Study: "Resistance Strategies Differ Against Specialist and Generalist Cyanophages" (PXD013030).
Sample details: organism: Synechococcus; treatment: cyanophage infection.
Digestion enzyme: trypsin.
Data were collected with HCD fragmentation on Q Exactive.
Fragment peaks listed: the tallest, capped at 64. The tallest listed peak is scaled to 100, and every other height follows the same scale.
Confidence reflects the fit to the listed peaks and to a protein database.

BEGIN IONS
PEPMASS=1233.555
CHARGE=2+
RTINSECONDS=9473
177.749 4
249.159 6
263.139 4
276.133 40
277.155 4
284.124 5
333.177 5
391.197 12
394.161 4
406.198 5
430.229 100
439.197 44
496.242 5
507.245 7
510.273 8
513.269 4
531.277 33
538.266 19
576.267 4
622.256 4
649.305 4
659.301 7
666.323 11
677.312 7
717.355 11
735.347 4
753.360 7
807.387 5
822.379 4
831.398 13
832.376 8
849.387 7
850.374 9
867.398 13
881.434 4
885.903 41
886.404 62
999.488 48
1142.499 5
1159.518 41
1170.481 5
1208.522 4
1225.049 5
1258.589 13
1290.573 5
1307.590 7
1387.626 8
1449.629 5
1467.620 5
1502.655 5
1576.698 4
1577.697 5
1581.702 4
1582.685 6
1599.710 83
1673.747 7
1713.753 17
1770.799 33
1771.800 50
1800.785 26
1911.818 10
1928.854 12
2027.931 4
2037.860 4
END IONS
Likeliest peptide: FQYVQSNPDEVC[+57.0215]PANWTPGEK 99%
Intensity explained: 68% | Backbone bonds with an ion: 16 of 20 | Precursor neutral mass: 2465.095 Da | Residues the ladder does not order: F1-Q2, P13-A14, G19-K21
Labelled peaks: y3 333.177; y4 430.229; y5 531.277; y6 717.355; y7 831.398; y9 999.488; y10 1159.518; y11 1258.589; y12 1387.626; y13 1502.655; y14 1599.710; y15 1713.753; y16 1800.785; y17 1928.854; b2 276.133; b3 439.197; b4 538.266; b5 666.323; b6 753.360; b7 867.398; b10 1208.522; b11 1307.590; b12 1467.620; y5-H2O 513.269; y10-NH3 1142.499; y14-H2O 1581.702; y14-NH3 1582.685; y17-NH3 1911.818; b6-H2O 735.347; b7-H2O 849.387; b7-NH3 850.374; b11-NH3 1290.573; a4 510.273; precursor-NH3^2 1225.049; int(YV) 263.139; int(PGE) 284.124; int(QYV) 391.197